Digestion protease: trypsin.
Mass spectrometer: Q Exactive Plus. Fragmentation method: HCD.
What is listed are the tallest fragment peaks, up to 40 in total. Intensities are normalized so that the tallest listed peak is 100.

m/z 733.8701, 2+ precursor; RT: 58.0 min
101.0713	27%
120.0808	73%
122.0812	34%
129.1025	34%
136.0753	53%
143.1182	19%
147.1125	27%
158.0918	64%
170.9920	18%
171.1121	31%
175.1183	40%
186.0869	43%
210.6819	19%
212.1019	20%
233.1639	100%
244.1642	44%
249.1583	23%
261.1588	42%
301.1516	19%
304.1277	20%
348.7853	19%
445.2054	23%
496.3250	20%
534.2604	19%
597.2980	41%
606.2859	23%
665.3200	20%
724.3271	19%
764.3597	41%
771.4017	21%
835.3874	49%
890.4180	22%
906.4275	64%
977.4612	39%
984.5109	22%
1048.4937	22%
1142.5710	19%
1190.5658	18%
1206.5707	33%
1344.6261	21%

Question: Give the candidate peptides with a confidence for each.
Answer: FIGTAAAASATM[Oxidation]NPK
Certainty: confident

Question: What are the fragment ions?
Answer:
- y1, 147.1125
- y2, 244.1642
- y5, 606.2859
- y7, 764.3597
- y8, 835.3874
- y9, 906.4275
- y10, 977.4612
- y11, 1048.4937
- y13, 1206.5707
- b2, 261.1588
- y1-H2O, 129.1025
- y9-NH3^2, 445.2054
- y13-CH4SO, 1142.5710
- a2, 233.1639
- internal-IG-CO, 143.1182
- internal-IG, 171.1121
- internal-NP, 212.1019
- F immonium, 120.0808

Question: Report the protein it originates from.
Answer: Uncharacterized protein (AXG93_209s1180, A0A176VHK3), residues 47 to 61.

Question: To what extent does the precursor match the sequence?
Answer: We calculate m/z 733.8690, so the error is +1.5 ppm.

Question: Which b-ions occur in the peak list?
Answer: b2.

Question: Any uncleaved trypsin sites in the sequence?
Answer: Count: 0.